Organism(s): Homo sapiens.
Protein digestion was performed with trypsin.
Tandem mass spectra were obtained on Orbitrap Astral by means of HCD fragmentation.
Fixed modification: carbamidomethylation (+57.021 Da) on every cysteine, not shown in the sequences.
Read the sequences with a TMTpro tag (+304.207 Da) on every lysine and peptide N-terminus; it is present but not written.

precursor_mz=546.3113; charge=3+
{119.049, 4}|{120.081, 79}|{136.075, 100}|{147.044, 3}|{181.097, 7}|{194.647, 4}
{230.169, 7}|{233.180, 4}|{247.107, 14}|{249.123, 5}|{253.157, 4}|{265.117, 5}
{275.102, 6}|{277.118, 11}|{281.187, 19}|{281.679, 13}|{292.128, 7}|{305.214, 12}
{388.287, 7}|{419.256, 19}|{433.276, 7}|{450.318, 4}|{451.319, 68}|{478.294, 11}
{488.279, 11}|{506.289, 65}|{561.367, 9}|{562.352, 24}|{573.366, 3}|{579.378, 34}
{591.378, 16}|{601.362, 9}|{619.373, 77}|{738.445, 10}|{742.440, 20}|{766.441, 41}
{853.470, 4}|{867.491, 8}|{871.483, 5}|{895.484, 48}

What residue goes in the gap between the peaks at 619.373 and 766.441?
The interval measures 147.068 and matches phenylalanine (F), residue mass 147.068.

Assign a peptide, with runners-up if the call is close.
NSLFEYQK
Estimated probability: 99%
Lower-ranked matches: none

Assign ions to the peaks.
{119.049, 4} unassigned|{120.081, 79} imm. F|{136.075, 100} imm. Y|{147.044, 3} unassigned|{181.097, 7} unassigned|{194.647, 4} unassigned
{230.169, 7} unassigned|{233.180, 4} unassigned|{247.107, 14} unassigned|{249.123, 5} internal-FE-CO|{253.157, 4} unassigned|{265.117, 5} unassigned
{275.102, 6} unassigned|{277.118, 11} internal-FE|{281.187, 19} unassigned|{281.679, 13} y2-NH3^2|{292.128, 7} internal-YQ|{305.214, 12} whole tag
{388.287, 7} unassigned|{419.256, 19} b1|{433.276, 7} unassigned|{450.318, 4} unassigned|{451.319, 68} y1|{478.294, 11} a2
{488.279, 11} b2-H2O|{506.289, 65} b2|{561.367, 9} y2-H2O|{562.352, 24} y2-NH3|{573.366, 3} unassigned|{579.378, 34} y2
{591.378, 16} a3|{601.362, 9} b3-H2O|{619.373, 77} b3|{738.445, 10} a4|{742.440, 20} y3|{766.441, 41} b4
{853.470, 4} y4-H2O|{867.491, 8} a5|{871.483, 5} y4|{895.484, 48} b5